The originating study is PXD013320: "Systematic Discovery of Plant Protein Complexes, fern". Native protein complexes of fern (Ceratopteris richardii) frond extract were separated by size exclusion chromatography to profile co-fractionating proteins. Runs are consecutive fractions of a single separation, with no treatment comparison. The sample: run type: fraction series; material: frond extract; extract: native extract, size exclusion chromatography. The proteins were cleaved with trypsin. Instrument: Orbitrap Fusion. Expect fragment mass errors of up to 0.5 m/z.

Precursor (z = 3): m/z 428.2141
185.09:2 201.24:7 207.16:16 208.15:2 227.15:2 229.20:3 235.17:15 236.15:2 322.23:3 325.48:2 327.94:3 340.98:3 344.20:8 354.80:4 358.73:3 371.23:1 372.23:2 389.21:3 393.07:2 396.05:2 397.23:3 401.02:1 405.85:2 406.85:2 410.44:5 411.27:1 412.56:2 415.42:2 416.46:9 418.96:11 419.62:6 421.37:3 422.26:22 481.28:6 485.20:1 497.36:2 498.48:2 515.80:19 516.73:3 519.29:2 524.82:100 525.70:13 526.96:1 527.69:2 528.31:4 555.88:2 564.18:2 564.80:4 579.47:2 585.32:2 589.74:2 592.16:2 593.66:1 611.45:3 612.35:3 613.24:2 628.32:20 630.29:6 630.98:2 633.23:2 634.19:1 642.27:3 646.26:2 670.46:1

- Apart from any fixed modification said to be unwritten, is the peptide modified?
  Modifications to report: none.

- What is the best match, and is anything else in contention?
  - SFSLSKDEVDR [0.85]
- none of these [0.15]

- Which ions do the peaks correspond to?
  524.82 y9^2+
422.26 precursor-18^3+
515.80 y9-18^2+
207.16 a2
235.17 b2
389.21 y3
322.23 b3